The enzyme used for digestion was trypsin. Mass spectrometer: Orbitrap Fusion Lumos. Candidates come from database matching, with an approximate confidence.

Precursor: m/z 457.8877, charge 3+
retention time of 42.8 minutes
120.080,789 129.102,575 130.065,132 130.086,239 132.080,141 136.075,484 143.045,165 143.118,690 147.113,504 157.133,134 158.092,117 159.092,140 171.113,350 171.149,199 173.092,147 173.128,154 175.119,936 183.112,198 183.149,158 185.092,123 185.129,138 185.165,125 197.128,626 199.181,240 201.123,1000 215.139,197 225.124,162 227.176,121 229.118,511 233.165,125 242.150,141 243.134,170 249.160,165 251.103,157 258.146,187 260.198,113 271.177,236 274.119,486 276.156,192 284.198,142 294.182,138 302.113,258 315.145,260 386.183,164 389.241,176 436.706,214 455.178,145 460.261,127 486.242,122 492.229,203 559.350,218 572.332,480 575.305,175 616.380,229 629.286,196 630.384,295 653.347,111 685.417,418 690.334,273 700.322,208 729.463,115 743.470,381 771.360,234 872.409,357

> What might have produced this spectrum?
DWVVTAAHCVDR
ID confidence: confident
Could also be: nothing close

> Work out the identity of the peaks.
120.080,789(?) 129.102,575(?) 130.065,132(?) 130.086,239(?) 132.080,141(?) 136.075,484(?) 143.045,165(?) 143.118,690(?) 147.113,504(?) 157.133,134(?) 158.092,117(y(1)-NH3) 159.092,140(imm W) 171.113,350(?) 171.149,199(?) 173.092,147(?) 173.128,154(?) 175.119,936(y(1)) 183.112,198(?) 183.149,158(?) 185.092,123(?) 185.129,138(?) 185.165,125(?) 197.128,626(?) 199.181,240(?) 201.123,1000(?) 215.139,197(?) 225.124,162(?) 227.176,121(?) 229.118,511(?) 233.165,125(?) 242.150,141(?) 243.134,170(?) 249.160,165(?) 251.103,157(?) 258.146,187(?) 260.198,113(?) 271.177,236(?) 274.119,486(a(2)) 276.156,192(?) 284.198,142(?) 294.182,138(?) 302.113,258(b(2)) 315.145,260(y(5)^2) 386.183,164(y(7)^2) 389.241,176(?) 436.706,214(y(8)^2) 455.178,145(?) 460.261,127(?) 486.242,122(y(9)^2) 492.229,203(y(4)) 559.350,218(?) 572.332,480(?) 575.305,175(?) 616.380,229(?) 629.286,196(y(5)) 630.384,295(?) 653.347,111(?) 685.417,418(?) 690.334,273(?) 700.322,208(y(6)) 729.463,115(?) 743.470,381(?) 771.360,234(y(7)) 872.409,357(y(8))

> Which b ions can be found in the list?
b2.

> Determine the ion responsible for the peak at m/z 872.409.
The ion observed at m/z 872.409 is y(8). It represents the last 8 residues (TAAHCVDR), charge 1+.

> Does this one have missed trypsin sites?
There are none.

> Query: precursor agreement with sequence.
The calculated value is m/z 457.8873, and the resulting error is +0.8 ppm.